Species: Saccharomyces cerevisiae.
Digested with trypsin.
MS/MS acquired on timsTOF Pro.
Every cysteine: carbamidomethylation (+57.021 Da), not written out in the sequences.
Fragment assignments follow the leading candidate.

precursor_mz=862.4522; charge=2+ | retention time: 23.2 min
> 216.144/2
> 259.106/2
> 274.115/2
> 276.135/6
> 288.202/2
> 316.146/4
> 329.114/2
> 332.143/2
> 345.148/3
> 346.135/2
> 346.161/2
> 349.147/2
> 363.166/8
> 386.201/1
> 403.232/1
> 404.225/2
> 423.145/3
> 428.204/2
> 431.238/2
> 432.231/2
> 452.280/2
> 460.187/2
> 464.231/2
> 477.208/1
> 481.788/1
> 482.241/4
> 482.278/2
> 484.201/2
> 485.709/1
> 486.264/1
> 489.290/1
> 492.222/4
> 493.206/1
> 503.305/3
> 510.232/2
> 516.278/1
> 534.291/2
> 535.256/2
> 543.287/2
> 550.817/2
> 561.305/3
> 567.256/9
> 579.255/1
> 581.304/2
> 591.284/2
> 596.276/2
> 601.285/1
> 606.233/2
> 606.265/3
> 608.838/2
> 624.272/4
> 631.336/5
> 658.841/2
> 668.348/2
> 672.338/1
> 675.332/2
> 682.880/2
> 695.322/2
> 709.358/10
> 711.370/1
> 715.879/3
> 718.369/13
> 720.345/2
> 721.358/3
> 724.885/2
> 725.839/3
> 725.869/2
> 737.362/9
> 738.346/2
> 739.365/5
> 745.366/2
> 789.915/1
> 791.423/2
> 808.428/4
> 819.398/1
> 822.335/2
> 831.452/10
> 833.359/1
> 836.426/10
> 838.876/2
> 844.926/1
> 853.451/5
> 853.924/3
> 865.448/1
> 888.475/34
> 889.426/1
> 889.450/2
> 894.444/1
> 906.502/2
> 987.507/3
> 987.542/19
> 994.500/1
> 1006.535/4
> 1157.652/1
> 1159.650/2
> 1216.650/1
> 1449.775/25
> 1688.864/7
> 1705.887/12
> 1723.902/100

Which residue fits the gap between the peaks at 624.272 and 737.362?
The separation is 113.090, consistent with leucine or isoleucine (L/I) at residue mass 113.084.

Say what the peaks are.
b2-NH3 (259.106) | b2 (276.135) | y2 (288.202) | b3-NH3 (346.135) | internal-SFGG (349.147) | b3 (363.166) | y3-NH3 (386.201) | y3 (403.232) | a4 (482.241) | b4-H2O (492.222) | b4-NH3 (493.206) | b4 (510.232) | y10^2+ (550.817) | b5 (567.256) | b6-H2O (606.265) | b6 (624.272) | y5 (631.336) | y14-H2O^2+ (715.879) | y6 (718.369) | b7-NH3 (720.345) | y14^2+ (724.885) | b7 (737.362) | a8 (808.428) | b8-NH3 (819.398) | y7 (831.452) | b8 (836.426) | precursor-H2O^2+ (853.451) | y8 (888.475) | y9 (987.542) | b10 (1006.535) | y11 (1157.652) | precursor (1723.902)

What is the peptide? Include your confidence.
FQSFGGIVGLSEVDLR (99%)

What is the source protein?
Phosphatidylinositol transfer protein PDR16 (PDR16, P53860), residues 319 to 334.

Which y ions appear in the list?
y2, y3, y5, y6, y7, y8, y9, y10, y11 and y14.